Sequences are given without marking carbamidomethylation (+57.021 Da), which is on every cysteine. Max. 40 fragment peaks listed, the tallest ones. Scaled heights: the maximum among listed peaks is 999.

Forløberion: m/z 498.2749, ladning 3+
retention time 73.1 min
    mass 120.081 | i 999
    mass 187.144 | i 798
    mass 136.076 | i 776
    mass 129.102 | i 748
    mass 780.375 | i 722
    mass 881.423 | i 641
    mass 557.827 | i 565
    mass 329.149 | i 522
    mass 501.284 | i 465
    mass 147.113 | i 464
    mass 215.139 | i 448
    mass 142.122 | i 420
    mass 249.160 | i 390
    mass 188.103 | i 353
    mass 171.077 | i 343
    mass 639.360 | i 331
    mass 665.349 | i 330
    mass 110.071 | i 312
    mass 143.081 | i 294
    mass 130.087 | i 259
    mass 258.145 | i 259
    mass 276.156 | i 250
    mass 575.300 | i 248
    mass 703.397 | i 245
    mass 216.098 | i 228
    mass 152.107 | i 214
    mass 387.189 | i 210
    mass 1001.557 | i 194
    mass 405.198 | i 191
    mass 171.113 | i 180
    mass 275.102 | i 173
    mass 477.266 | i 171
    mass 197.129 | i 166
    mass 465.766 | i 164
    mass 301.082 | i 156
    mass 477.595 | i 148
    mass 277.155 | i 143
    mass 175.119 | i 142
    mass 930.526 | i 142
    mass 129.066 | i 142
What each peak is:
| m/z | ion |
|---|---|
| 129.102 | y_1-H2O |
| 130.087 | y_1-NH3 |
| 136.076 | Imm-Y |
| 147.113 | y_1 |
| 188.103 | a_2 |
| 216.098 | b_2 |
| 258.145 | y_2-H2O |
| 276.156 | y_2 |
| 465.766 | y_8(2+) |
| 501.284 | y_9(2+) |
| 557.827 | y_10(2+) |
| 575.300 | y_5 |
| 639.360 | y_11(2+) |
| 703.397 | y_6 |
| 930.526 | y_8 |
| 1001.557 | y_9 |
Matches:
1. NTYLANLKELGEK (90%)
Modified residues: none
Monoisotopic mass: 1491.7933 Da
Intensity explained: 41%
Bonds covered: 8 of 12
Observed mass: 1491.803 Da
Order taken from the database: N1-T2, N6-L7, E9-G11

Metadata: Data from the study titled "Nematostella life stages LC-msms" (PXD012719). Organism: Nematostella vectensis. Protease used: trypsin. Fragmentation: HCD; instrument: Q Exactive.